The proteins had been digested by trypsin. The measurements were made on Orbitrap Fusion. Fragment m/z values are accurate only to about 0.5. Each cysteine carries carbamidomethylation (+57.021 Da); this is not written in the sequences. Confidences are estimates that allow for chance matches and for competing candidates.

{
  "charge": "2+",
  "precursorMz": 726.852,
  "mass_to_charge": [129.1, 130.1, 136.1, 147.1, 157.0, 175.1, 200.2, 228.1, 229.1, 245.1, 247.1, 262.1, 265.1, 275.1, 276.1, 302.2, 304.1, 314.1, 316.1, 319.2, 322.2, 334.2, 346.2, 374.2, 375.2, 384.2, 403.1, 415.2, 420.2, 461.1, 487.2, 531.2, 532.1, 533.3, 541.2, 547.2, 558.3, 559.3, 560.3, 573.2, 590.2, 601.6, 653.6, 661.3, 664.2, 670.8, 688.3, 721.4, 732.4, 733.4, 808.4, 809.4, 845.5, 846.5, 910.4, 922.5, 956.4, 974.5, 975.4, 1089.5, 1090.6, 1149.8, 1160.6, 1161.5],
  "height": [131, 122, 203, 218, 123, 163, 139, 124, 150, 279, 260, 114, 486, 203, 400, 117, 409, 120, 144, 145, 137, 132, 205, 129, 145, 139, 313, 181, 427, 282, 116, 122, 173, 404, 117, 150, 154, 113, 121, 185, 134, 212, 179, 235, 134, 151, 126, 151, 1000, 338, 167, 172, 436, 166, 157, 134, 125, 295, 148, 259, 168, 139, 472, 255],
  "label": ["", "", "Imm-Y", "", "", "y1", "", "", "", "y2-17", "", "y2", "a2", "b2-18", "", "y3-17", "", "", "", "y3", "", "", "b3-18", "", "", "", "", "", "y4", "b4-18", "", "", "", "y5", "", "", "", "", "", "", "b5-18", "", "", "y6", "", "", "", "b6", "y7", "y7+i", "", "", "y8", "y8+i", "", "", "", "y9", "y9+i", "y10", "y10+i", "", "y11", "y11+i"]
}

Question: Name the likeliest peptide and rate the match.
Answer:
1. EYADEIAQITGSR, firm, 99%

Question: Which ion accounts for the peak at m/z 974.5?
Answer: The ion y9 gives the peak at m/z 974.5; it corresponds to the last 9 residues (EIAQITGSR), charge 1+.